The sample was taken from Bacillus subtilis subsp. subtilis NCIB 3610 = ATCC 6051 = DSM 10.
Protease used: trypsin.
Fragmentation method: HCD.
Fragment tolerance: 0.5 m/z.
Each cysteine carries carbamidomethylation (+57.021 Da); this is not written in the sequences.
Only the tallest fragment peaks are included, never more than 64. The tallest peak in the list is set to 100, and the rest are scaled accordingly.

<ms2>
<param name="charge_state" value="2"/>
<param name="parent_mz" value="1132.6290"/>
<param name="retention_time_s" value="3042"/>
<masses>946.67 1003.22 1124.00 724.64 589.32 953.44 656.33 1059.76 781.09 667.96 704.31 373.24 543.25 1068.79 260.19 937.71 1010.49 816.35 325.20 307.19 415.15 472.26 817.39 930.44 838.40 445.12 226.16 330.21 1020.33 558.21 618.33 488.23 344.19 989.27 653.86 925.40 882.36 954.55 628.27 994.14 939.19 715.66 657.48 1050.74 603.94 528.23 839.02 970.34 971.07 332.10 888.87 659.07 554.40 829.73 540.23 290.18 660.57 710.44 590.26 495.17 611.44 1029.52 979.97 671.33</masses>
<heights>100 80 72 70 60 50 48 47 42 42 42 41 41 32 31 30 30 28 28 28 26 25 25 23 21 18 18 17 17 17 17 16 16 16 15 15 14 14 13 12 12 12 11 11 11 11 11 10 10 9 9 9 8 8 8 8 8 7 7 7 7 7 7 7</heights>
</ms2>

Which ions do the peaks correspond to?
{"y2": 260.19, "y3": 373.24, "y4": 488.23, "y5": 589.32, "y6": 704.31, "y7": 817.39, "y8": 930.44, "y9": 1029.52, "y19^2+": 1068.79, "b2": 226.16, "b3": 325.20, "b4": 472.26, "b5": 543.25, "b6": 656.33, "b7": 816.35, "b8": 953.44, "b9": 1010.49, "b10^2+": 554.40, "b12^2+": 667.96, "b14^2+": 781.09, "b15^2+": 838.40, "b17^2+": 946.67, "b18^2+": 1003.22, "b3-18": 307.19, "a8": 925.40, "a6 or y11^2+": 628.27, "b19^2+ or y19-18^2+": 1059.76, "precursor-18^2+": 1124.00, "y5 M+1": 590.26, "b6 M+1": 657.48, "b8 M+1": 954.55}

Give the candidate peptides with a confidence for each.
KPVFAICHGPQVLIDTDLLK (firm)

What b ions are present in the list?
b2, b3, b4, b5, b6, b7, b8, b9, b10, b12, b14, b15, b17 and b18.

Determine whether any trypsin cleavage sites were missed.
No missed sites.

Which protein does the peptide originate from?
Putative cysteine protease YraA (yraA, O06006), residues 97 to 116.